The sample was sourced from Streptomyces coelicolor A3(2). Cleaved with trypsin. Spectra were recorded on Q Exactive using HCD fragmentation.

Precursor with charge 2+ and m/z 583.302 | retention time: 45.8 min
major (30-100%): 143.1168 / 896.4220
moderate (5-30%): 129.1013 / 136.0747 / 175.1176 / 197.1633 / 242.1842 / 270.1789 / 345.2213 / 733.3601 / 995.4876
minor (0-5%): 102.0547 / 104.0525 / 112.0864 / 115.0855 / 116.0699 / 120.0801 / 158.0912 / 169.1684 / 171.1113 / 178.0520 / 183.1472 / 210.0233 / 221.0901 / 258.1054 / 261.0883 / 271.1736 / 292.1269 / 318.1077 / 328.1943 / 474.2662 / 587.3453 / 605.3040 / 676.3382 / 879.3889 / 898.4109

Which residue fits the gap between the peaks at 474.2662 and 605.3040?
Measured gap 131.0378 versus residue mass 131.0405: a match to methionine (M).

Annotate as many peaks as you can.
y1 (175.1176), y3 (345.2213), y4 (474.2662), y5 (605.3040), y6 (676.3382), y7 (733.3601), y8 (896.4220), y9 (995.4876), b1 (171.1113), b2 (270.1789), y1-17 (158.0912), y2-17 (271.1736), y3-17 (328.1943), y8-17 (879.3889), a1 (143.1168), a2 (242.1842), internal YG (221.0901), internal ME (261.0883), internal YGA (292.1269), internal MEG (318.1077), immonium E (102.0547), immonium M (104.0525), immonium R-17 (112.0864), immonium Y (136.0747)

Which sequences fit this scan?
(cam)-IVYGAMEGLR [fairly high, 85%]

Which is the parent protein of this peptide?
Small ribosomal subunit protein uS7 (rspG, Q9L0K4), residues 42 to 51.

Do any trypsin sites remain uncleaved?
The peptide contains none.

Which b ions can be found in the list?
b1 and b2.